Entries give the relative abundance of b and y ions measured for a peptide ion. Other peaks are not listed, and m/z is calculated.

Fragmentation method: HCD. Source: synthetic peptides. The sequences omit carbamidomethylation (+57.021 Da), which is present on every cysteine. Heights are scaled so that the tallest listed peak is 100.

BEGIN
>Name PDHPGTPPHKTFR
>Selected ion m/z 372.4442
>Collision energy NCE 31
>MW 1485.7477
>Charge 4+
idx,Ion m/z,norm. int.,assignment
1,175.119,23,y1
2,175.577,14,b3^2
3,224.103,3,b4^2
4,252.614,13,b5^2
5,276.169,6,y4^2
6,303.138,10,b6^2
7,322.187,11,y2
8,344.698,33,y5^2
9,350.146,51,b3
10,351.664,7,b7^2
11,379.877,21,y10^3
12,393.224,37,y6^2
13,400.190,1,b8^2
14,423.235,73,y3
15,441.751,100,y7^2
16,463.906,1,y12^3
17,492.275,6,y8^2
18,504.220,6,b5
19,520.785,8,y9^2
20,551.330,69,y4
21,569.312,22,y10^2
22,605.268,12,b6
23,688.389,25,y5
24,702.321,2,b7
25,785.442,41,y6
26,882.494,16,y7
27,1040.564,2,y9
END

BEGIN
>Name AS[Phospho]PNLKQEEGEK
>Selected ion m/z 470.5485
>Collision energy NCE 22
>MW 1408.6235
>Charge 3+
idx,Ion m/z,norm. int.,assignment
1,147.113,3,y1
2,239.043,24,b2
3,333.177,4,y3
4,360.164,4,y6^2
5,424.211,12,y7^2
6,462.219,5,y4
7,480.753,4,y8^2
8,537.775,11,y9^2
9,586.301,100,y10^2
10,591.262,5,y5
11,669.800,9,y11^2
12,719.321,7,y6
13,847.416,1,y7
END

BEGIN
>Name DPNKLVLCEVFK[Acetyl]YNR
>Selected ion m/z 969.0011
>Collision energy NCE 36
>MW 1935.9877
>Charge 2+
idx,Ion m/z,norm. int.,assignment
1,175.119,12,y1
2,213.087,13,b2
3,289.162,7,y2
4,327.130,13,b3
5,452.225,10,y3
6,455.225,15,b4
7,568.309,23,b5
8,622.331,10,y4
9,667.377,7,b6
10,769.399,17,y5
11,805.940,1,y12^2
12,868.468,20,y6
13,997.510,17,y7
14,1157.541,55,y8
15,1270.625,100,y9
16,1369.693,82,y10
17,1482.777,46,y11
18,1610.872,6,y12
19,1724.915,1,y13
END

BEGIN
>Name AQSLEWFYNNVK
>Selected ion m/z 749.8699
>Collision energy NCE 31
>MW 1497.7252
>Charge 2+
idx,Ion m/z,norm. int.,assignment
1,147.113,14,y1
2,200.103,100,b2
3,246.181,8,y2
4,287.135,51,b3
5,360.224,14,y3
6,400.219,4,b4
7,474.267,44,y4
8,529.262,5,b5
9,637.330,62,y5
10,715.341,5,b6
11,784.399,68,y6
12,970.478,100,y7
13,1099.521,76,y8
14,1212.605,27,y9
15,1299.637,77,y10
END

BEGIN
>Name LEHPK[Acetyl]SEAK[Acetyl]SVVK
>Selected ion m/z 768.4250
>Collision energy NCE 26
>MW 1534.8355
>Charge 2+
idx,Ion m/z,norm. int.,assignment
1,147.113,5,y1
2,246.181,12,y2
3,380.193,56,b3
4,578.832,46,y10^2
5,596.304,3,b10^2
6,647.351,100,b5
7,711.883,5,y12^2
8,889.499,5,y8
9,1104.568,5,b9
10,1156.657,78,y10
11,1191.600,5,b10
12,1290.669,5,b11
13,1389.737,6,b12
END

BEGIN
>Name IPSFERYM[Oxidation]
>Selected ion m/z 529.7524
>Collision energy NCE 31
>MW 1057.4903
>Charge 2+
idx,Ion m/z,norm. int.,assignment
1,166.053,3,y1
2,211.144,7,b2
3,329.117,2,y2
4,381.168,2,y5^2
5,473.210,100,y7^2
6,485.218,4,y3
7,614.260,13,y4
8,761.329,33,y5
9,848.361,78,y6
10,945.413,34,y7
END

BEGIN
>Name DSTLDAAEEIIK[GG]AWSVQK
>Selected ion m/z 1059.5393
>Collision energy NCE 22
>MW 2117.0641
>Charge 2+
idx,Ion m/z,norm. int.,assignment
1,147.113,12,y1
2,275.171,23,y2
3,374.240,23,y3
4,461.272,100,y4
5,532.225,20,b5
6,603.262,22,b6
7,647.351,58,y5
8,674.299,27,b7
9,718.388,76,y6
10,793.930,21,y13^2
11,803.342,17,b8
12,932.384,40,b9
13,960.526,73,y7
14,1002.026,22,y17^2
15,1045.468,60,b10
16,1073.610,59,y8
17,1158.552,57,b11
18,1186.694,35,y9
19,1315.737,31,y10
20,1400.690,42,b12
21,1444.779,45,y11
22,1471.728,23,b13
23,1515.817,21,y12
24,1657.807,35,b14
END

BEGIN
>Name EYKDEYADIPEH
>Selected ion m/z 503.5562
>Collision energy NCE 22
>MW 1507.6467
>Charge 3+
idx,Ion m/z,norm. int.,assignment
1,156.077,15,y1
2,191.590,5,y3^2
3,248.132,5,y4^2
4,285.119,2,y2
5,305.645,3,y5^2
6,341.164,7,y6^2
7,382.172,100,y3
8,414.674,3,b6^2
9,422.695,3,y7^2
10,450.193,3,b7^2
11,495.256,22,y4
12,507.706,4,b8^2
13,536.235,3,b4
14,608.778,6,y10^2
15,610.283,59,y5
16,665.278,6,b5
17,681.320,24,y6
18,690.309,2,y11^2
19,828.341,9,b6
20,899.378,2,b7
21,1014.405,14,b8
END

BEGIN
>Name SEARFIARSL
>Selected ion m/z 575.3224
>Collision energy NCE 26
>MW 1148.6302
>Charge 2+
idx,Ion m/z,norm. int.,assignment
1,217.082,5,b2
2,219.134,4,y2
3,444.220,4,b4
4,446.272,4,y4
5,466.259,10,b8^2
6,467.285,100,y8^2
7,509.775,3,b9^2
8,559.356,2,y5
9,704.373,3,b6
10,706.425,6,y6
11,775.410,2,b7
END

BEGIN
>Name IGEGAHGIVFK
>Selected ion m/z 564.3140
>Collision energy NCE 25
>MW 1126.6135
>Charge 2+
idx,Ion m/z,norm. int.,assignment
1,147.113,26,y1
2,171.113,20,b2
3,282.181,2,y5^2
4,283.140,2,b6^2
5,294.181,32,y2
6,300.155,9,b3
7,350.711,2,y6^2
8,357.177,3,b4
9,393.250,12,y3
10,414.740,17,y8^2
11,417.727,1,b9^2
12,428.214,4,b5
13,479.261,30,y9^2
14,506.334,3,y4
15,507.772,100,y10^2
16,563.355,22,y5
17,565.273,15,b6
18,622.294,4,b7
19,700.414,27,y6
20,735.378,17,b8
21,771.451,6,y7
22,828.473,26,y8
23,834.447,34,b9
24,957.515,11,y9
25,981.515,24,b10
26,1014.537,20,y10
END

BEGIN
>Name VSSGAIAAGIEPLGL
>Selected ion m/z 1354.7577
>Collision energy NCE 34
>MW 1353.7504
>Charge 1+
idx,Ion m/z,norm. int.,assignment
1,132.102,2,y1
2,187.108,3,b2
3,189.123,7,y2
4,302.207,16,y3
5,331.161,2,b4
6,399.260,100,y4
7,402.198,27,b5
8,515.282,17,b6
9,528.303,12,y5
10,586.320,15,b7
11,657.357,10,b8
12,714.378,21,b9
13,769.445,2,y8
14,827.462,4,b10
15,956.505,2,b11
END

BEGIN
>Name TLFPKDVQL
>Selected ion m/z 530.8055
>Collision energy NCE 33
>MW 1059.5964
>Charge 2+
idx,Ion m/z,norm. int.,assignment
1,132.102,20,y1
2,215.139,100,b2
3,260.160,5,y2
4,350.205,3,y6^2
5,362.207,7,b3
6,423.740,2,y7^2
7,474.256,1,y4
8,602.351,12,y5
9,699.404,72,y6
10,702.382,7,b6
11,801.451,12,b7
12,846.472,50,y7
13,929.509,5,b8
END